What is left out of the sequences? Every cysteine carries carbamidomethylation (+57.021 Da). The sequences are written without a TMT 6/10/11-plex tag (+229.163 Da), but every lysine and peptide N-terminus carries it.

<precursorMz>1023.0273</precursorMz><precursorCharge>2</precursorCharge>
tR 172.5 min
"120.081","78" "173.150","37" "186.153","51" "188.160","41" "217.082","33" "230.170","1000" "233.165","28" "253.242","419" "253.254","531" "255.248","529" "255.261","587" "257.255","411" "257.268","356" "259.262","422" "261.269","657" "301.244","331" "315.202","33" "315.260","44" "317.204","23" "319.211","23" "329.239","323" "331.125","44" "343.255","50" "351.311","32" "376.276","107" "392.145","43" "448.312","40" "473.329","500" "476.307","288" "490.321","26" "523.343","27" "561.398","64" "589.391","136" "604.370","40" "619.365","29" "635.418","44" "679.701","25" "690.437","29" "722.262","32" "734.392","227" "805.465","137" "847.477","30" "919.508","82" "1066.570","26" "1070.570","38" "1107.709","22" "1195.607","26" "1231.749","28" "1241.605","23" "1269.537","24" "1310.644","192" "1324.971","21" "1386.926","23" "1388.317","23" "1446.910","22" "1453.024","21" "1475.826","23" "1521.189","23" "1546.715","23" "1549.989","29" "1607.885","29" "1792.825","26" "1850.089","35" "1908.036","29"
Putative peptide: VFITDNFEDMMPK
Chance of being right: 99%
Mods: only the fixed ones; Molecular formula: C87[13C]8H147N17[15N]2O26S2; Share of listed intensity explained: 40%; Order taken from the database: E8-D9
Ions assigned:
120.081,immonium F
230.170,intact tag
301.244,a1
329.239,b1
331.125,internal-TDN
376.276,y1
392.145,internal-FED
448.312,a2
473.329,y2
476.307,b2
561.398,a3
589.391,b3
604.370,y3
690.437,b4
805.465,b5
919.508,b6
1066.570,b7
1310.644,b9

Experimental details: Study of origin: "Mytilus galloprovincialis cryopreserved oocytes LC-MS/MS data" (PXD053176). The sample derives from Mytilus galloprovincialis. Proteins were cut into peptides with trypsin. Spectra were acquired on LTQ Orbitrap Elite.